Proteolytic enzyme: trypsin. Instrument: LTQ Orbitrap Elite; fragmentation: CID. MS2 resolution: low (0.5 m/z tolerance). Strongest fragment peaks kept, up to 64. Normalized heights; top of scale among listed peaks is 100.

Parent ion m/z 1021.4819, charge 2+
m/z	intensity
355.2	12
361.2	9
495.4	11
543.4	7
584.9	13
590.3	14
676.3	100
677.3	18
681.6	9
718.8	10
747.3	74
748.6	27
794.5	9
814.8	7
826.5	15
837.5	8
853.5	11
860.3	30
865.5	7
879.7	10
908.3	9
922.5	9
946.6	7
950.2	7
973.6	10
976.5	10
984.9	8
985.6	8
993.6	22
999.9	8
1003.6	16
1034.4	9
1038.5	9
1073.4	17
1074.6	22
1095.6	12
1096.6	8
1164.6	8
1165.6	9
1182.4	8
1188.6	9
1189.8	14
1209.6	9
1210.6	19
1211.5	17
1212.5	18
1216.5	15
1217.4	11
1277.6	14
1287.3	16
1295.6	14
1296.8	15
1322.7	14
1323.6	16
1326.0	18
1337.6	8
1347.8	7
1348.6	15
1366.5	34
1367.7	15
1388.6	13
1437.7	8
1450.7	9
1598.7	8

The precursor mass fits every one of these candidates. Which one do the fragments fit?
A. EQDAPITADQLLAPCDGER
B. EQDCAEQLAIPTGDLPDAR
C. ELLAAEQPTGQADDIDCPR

Best fit: A

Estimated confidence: very high, 99%
Peak assignments: b(3)-H2O = 355.2 | y(3) = 361.2 | y(6) = 676.3 | y(6) iso1 = 677.3 | y(7) = 747.3 | b(8) or y(16)-H2O++ = 826.5 | y(8) = 860.3 | y(9) = 973.6 | b(11)-H2O = 1164.6 | b(11)-NH3 = 1165.6 | b(11) = 1182.4 | y(11) = 1216.5 | y(11) iso1 = 1217.4 | b(12)-H2O = 1277.6 | y(12) = 1287.3 | b(12) = 1295.6 | b(13)-H2O = 1348.6 | b(13) = 1366.5 | b(13) iso1 = 1367.7 | y(13) = 1388.6 | y(15) = 1598.7